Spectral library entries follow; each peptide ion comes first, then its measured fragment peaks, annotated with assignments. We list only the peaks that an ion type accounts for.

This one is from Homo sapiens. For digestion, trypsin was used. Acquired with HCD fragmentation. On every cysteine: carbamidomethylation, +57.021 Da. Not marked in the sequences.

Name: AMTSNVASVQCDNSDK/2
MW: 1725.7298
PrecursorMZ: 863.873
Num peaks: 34
129.102 7 y1-H2O
147.113 5 y1
175.090 15 a2
202.082 6 int. SN
203.085 19 b2
262.140 5 y2
285.120 5 int. TSN-H2O
301.150 8 int. SNV
303.130 9 int. TSN
304.133 14 b3
349.170 7 y3
373.153 6 b4-H2O
402.199 8 int. TSNV
463.214 13 y4
487.194 10 b5-H2O
488.181 7 b5-NH3
505.210 5 b5
578.239 11 y5
587.251 11 b6-NH3
604.273 17 b6
738.268 26 y6
848.316 6 y7-H2O
849.298 18 y7-NH3
866.330 20 y7
965.396 19 y8
1035.405 5 y9-NH3
1052.430 61 y9
1105.458 6 y10-H2O
1106.449 10 y10-NH3
1123.468 100 y10
1222.537 20 y11
1336.577 13 y12
1423.611 9 y13
1524.664 6 y14
Chance of being right: 0.99

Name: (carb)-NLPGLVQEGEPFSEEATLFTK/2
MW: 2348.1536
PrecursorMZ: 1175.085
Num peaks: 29
228.133 7 int. VQ
243.145 4 a2
248.160 21 y2
268.165 100 int. LPG
271.139 45 b2
351.165 7 b3-NH3
367.234 45 int. PGLV
395.229 23 y3
408.189 21 b4-NH3
425.214 39 b4
461.202 5 int. EPFS
495.293 20 int. PGLVQ
508.314 18 y4
538.302 8 b5
590.249 10 int. PFSEE
609.367 18 y5
624.336 17 int. PGLVQE
661.284 5 int. PFSEEA
680.397 10 y6
809.438 7 y7
1025.510 8 y9
1252.617 5 y11-NH3
1269.648 54 y11
1455.699 23 y13
1566.709 6 y14-H2O
1584.731 9 y14
1694.802 7 y15-H2O
1695.768 21 y15-NH3
1712.794 6 y15
Chance of being right: 0.99

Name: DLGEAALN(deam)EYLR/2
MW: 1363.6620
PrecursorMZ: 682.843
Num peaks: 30
102.055 5 E immonium
136.076 9 Y immonium
158.093 2 y1-NH3
159.077 6 int. GE-CO
171.114 3 int. LG
173.094 4 int. EA-CO
175.120 19 y1
187.072 21 int. GE
201.088 4 int. EA
201.124 100 a2
229.119 36 b2
258.110 22 int. GEA
271.178 4 y2-NH3
277.156 3 int. YL
286.141 15 b3
288.204 3 y2
300.157 4 int. LGE
329.145 4 int. GEAA
371.193 5 int. LGEA
415.182 4 b4
434.239 3 y3-NH3
451.268 7 y3
486.223 4 b5
580.312 28 y4
695.339 31 y5
808.425 32 y6
879.462 51 y7
950.498 56 y8
1079.542 8 y9
1136.564 45 y10
Chance of being right: 0.99